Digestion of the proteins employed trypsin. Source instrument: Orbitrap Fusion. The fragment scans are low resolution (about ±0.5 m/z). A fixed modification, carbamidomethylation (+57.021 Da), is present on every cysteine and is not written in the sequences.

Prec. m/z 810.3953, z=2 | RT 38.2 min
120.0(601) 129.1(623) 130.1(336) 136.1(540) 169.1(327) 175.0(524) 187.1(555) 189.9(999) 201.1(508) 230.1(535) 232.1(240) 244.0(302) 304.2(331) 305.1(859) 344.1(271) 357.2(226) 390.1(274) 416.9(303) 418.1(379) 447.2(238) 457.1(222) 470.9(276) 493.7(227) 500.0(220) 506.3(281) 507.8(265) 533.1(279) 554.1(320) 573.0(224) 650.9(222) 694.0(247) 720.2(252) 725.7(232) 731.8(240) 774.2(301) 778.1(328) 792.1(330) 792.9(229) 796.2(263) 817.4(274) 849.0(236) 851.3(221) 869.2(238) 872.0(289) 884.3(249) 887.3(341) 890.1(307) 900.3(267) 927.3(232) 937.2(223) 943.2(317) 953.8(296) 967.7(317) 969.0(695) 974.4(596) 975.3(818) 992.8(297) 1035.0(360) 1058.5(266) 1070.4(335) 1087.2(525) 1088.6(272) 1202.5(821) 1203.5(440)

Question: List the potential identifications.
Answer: {"(ac)-M(ox)DIDLSLDEIIER": 0.99}

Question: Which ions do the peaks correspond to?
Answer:
189.9 b1
305.1 b2
1202.5 y10
974.4 y8
175.0 y1
418.1 b3
887.3 y7
304.2 y2
774.2 y6
533.1 b4
390.1 a3

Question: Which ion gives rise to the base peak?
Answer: The identity of the m/z 189.9 peak is b1: the first residue (M), charge 1+.

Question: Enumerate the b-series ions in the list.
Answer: b1, b2, b3 and b4.

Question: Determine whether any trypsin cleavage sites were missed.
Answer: No.